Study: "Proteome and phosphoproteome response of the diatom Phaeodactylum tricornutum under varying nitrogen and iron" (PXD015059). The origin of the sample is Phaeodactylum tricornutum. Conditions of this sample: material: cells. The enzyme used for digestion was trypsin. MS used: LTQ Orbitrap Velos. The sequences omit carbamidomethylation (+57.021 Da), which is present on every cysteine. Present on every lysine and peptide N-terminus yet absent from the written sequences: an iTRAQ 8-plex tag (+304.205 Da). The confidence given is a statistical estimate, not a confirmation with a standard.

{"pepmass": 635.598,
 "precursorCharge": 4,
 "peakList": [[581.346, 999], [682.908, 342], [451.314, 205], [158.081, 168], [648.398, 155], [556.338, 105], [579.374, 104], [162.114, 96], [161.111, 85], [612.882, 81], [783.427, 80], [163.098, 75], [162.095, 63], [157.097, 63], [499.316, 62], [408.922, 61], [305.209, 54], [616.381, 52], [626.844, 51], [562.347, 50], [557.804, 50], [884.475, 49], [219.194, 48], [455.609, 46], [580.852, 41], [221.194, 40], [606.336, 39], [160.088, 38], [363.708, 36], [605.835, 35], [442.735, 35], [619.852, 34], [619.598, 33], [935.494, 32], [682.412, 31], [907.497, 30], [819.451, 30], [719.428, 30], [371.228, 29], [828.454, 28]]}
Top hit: M[Dioxidation]KINIACPSTGM[Oxidation]QK (prob. 35%)
Observed mass: 2538.363 Da
Peaks accounted for:
ion	m/z
whole tag	305.21
y3^2	363.71
y1	451.31
y2-17	562.35
y2	579.37
precursor-64^4	619.60
precursor-64^4 13C	619.85
y4-64	719.43
y4	783.43
b9-18^2	819.45
b9^2	828.45
y5	884.48
b11^2	907.50